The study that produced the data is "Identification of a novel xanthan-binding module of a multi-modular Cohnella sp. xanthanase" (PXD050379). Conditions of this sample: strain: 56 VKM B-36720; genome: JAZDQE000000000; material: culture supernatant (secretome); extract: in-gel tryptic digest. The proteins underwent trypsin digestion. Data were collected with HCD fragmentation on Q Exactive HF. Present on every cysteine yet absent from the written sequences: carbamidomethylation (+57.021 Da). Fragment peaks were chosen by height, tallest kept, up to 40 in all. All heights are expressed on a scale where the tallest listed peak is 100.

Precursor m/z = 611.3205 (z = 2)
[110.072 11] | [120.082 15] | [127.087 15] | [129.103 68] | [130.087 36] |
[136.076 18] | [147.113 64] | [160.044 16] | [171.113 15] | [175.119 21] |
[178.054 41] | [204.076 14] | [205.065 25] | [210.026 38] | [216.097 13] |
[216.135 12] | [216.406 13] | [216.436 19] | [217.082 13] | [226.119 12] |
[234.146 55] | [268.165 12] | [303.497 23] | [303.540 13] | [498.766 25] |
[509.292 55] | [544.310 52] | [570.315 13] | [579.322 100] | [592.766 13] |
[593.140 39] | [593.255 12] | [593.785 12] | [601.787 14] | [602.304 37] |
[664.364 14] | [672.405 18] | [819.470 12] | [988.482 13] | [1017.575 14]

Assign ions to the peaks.
120.082 Imm-F
129.103 y1-H2O+
130.087 y1-NH3+
147.113 y1+
205.065 b2+
216.135 y2-H2O+
234.146 y2+
509.292 y9++
544.310 y5+
579.322 precursor-CH4SO++
672.405 y6+
819.470 y7+
1017.575 y9+

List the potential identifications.
M[+15.9949]GPTFKPNVSK
Estimated confidence: 99%